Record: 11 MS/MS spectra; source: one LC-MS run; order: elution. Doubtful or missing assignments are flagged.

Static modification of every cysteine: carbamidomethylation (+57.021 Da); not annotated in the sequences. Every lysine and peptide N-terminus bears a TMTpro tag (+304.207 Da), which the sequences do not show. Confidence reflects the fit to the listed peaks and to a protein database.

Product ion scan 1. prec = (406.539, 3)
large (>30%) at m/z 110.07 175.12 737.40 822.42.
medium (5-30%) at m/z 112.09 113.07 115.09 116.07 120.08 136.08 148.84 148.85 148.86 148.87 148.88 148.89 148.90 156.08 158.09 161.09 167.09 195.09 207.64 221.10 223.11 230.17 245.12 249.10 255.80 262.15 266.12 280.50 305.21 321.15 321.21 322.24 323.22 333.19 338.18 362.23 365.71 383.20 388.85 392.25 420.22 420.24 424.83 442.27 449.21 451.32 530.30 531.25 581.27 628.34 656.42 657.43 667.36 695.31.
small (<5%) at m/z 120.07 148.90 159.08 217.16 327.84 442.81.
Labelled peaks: -
Call: no reliable match

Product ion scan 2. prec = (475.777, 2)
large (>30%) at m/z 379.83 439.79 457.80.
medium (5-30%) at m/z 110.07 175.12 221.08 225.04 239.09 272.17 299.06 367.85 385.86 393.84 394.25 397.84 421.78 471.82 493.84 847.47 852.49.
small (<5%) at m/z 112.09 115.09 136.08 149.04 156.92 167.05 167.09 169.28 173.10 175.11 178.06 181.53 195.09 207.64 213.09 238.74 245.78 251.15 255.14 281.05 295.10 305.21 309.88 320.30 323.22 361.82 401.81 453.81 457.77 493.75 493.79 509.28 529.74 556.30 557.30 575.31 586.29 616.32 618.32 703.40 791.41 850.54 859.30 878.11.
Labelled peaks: -
Call: no peptide assigned

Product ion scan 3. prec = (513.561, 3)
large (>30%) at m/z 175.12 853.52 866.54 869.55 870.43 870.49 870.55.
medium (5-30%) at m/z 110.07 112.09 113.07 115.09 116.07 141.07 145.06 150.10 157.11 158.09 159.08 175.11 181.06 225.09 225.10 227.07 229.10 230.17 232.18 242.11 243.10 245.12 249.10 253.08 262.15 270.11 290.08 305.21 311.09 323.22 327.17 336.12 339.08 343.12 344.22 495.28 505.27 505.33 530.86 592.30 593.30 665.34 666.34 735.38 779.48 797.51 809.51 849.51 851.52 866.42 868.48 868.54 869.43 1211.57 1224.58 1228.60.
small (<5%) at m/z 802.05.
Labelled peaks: -
Call: not identified

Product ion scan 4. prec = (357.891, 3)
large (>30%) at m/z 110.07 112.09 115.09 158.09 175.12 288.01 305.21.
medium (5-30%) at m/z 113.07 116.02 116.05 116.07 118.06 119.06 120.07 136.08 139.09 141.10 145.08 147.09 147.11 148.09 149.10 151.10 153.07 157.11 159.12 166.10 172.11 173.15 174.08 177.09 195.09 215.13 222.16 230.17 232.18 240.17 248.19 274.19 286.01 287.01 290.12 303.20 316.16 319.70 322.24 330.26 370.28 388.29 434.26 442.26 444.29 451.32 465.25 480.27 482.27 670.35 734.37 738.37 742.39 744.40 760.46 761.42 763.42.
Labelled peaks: -
Call: unknown

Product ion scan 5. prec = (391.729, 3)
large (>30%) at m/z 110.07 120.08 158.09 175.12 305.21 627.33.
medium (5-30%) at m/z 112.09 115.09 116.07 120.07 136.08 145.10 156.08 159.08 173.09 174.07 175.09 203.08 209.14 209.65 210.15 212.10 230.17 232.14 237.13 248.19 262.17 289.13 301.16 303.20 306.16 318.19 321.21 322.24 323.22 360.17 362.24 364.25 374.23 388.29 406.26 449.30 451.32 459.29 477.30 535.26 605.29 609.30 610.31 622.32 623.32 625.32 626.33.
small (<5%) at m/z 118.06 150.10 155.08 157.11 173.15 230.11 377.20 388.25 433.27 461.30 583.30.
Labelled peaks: -
Call: no reliable match

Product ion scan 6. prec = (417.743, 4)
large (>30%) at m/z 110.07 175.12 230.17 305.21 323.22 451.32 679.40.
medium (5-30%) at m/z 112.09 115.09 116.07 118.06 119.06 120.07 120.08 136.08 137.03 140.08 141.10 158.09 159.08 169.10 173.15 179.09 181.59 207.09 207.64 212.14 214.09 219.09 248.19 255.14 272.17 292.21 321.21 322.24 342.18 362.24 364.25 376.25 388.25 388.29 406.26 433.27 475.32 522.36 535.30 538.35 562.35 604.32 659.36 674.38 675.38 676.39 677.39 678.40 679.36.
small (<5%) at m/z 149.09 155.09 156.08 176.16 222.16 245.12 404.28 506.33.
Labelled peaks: -
Call: unknown

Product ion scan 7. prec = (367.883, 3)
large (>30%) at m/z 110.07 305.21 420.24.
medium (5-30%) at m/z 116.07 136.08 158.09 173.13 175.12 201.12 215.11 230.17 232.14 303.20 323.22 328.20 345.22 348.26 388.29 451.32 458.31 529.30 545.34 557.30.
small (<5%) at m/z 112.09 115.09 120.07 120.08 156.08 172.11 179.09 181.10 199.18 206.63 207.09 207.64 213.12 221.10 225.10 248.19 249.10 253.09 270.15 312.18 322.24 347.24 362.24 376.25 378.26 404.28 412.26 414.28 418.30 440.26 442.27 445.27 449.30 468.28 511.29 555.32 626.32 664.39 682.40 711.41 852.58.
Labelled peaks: {"y1 +R": 175.12, "y2 +G": 232.14, "y3 +I": 345.22, "y4 +L": 458.31, "y5 +S": 545.34, "y6 +H": 682.40, "b1 +D": 420.24, "b2 +H": 557.30, "y1-NH3": 158.09, "y2-NH3": 215.11, "y3-NH3": 328.20, "y6-H2O": 664.39, "b2-H2O++": 270.15, "b3-H2O": 626.32, "a2": 529.30, "int SL-CO": 173.13, "int SL": 201.12, "int HS-H2O": 207.09, "int HS": 225.10, "immonium H": 110.07, "immonium R-NH3": 112.09, "cleaved tag": 305.21}
Call: DHSLIGR, high

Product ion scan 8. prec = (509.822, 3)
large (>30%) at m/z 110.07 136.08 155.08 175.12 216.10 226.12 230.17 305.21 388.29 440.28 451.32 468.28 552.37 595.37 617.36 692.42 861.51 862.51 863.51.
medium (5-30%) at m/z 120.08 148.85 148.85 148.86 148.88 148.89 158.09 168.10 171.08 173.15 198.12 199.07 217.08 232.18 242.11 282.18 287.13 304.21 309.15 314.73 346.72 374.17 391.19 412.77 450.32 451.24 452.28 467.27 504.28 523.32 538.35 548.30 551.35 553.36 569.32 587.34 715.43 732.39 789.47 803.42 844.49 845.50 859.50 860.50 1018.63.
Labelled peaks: -
Call: unidentified

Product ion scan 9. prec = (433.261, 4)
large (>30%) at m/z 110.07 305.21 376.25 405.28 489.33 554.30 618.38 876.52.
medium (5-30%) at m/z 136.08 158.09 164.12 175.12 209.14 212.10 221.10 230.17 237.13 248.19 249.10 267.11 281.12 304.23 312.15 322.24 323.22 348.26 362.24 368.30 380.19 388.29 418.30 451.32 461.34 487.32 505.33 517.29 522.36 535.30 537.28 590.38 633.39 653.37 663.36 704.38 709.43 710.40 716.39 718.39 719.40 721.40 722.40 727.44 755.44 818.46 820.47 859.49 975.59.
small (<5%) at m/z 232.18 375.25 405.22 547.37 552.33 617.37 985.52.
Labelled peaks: -
Call: no reliable match

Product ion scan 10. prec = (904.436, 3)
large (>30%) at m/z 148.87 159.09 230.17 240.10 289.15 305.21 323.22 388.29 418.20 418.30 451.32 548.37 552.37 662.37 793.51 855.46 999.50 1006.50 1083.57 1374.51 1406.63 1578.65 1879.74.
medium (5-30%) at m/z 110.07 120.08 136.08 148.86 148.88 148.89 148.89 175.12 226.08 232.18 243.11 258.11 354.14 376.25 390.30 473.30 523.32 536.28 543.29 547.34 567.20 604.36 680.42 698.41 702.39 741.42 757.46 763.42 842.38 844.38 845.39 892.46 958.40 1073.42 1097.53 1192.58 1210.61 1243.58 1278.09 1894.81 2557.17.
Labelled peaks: -
Call: no reliable match

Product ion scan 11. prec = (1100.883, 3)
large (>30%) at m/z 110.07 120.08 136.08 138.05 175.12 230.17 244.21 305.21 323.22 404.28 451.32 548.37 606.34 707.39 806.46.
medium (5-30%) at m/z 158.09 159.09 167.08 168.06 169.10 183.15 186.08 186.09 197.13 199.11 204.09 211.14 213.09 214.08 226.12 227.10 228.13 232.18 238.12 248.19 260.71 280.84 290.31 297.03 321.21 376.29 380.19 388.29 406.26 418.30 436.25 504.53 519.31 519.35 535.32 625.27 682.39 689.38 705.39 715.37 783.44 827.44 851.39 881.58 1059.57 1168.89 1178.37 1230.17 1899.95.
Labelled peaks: -
Call: not identified

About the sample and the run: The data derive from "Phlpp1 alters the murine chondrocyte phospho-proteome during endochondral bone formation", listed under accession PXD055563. Source species: Mus musculus. Conditions of this sample: material: chondrocytes; extract: total protein (unenriched); fraction: 12. Proteins were proteolysed with trypsin. The instrument was Orbitrap Fusion Lumos.